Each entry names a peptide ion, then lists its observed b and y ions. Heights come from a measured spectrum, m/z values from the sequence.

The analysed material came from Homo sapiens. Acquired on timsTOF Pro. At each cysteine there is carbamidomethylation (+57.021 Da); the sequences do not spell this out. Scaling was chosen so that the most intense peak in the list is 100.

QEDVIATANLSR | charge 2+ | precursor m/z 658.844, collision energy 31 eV
258.11|13 "b2"; 262.15|10 "y2"; 373.14|26 "b3"; 375.24|8 "y3"; 472.20|30 "b4"; 489.28|15 "y4";
560.32|16 "y5"; 585.29|15 "b5"; 656.33|9 "b6"; 661.36|33 "y6"; 732.40|100 "y7"; 757.37|10 "b7";
845.48|38 "y8"; 944.55|11 "y9"; 1055.54|11 "b10"; 1059.58|19 "y10"; 1188.62|4 "y11"

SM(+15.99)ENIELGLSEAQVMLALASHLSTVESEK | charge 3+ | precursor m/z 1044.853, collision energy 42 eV
591.24|54 "b5"; 720.29|69 "b6"; 833.37|65 "b7"; 1122.08|72 "y21 2+"; 1150.59|33 "y22 2+"; 1271.63|97 "b24 2+";
1271.66|100 "y24 2+"; 1484.80|32 "y14"

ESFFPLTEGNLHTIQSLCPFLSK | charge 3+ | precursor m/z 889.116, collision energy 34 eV
347.23|100 "y3"; 364.15|73 "b3"; 494.30|54 "y4"; 511.22|57 "b4"; 540.28|62 "y9 2+"; 608.27|21 "b5";
721.36|27 "b6"; 751.38|36 "y6"; 772.42|51 "y13 2+"; 822.40|48 "b7"; 857.93|49 "b15 2+"; 857.95|80 "y15 2+";
922.47|49 "y16 2+"; 951.45|12 "b8"; 973.00|44 "y17 2+"; 1008.47|45 "b9"; 1029.54|53 "y18 2+"; 1078.06|46 "y19 2+";
1079.56|77 "y9"; 1151.60|43 "y20 2+"; 1225.13|54 "y21 2+"; 1430.75|22 "y12"

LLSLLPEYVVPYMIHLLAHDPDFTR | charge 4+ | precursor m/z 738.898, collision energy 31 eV
314.21|42 "b3"; 423.24|26 "y3"; 427.29|100 "b4"; 540.38|97 "b5"; 635.31|79 "y5"; 637.43|22 "b6";
661.34|51 "y11 2+"; 750.34|18 "y6"; 766.47|22 "b7"; 783.40|48 "y13 2+"; 864.93|35 "y14 2+"; 913.46|46 "y15 2+";
929.53|22 "b8"; 958.44|47 "y8"; 962.99|46 "y16 2+"; 1012.52|50 "y17 2+"; 1028.60|28 "b9"; 1071.52|49 "y9";
1094.06|30 "y18 2+"; 1127.67|17 "b10"; 1158.58|35 "y19 2+"; 1207.10|38 "y20 2+"; 1321.66|36 "y11"; 1434.75|8 "y12"

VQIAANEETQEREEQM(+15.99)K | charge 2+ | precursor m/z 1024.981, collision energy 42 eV
422.21|71 "y3"; 483.29|63 "b5"; 597.34|100 "b6"; 836.39|61 "y6"; 1194.54|61 "y9"

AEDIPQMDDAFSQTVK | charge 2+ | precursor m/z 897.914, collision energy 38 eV
316.11|100 "b3"; 429.20|68 "b4"; 526.25|51 "b5"; 562.32|67 "y5"; 709.39|55 "y6"; 785.35|63 "b7";
895.45|29 "y8"; 900.38|44 "b8"; 1010.48|29 "y9"; 1141.52|58 "y10"; 1366.63|13 "y12"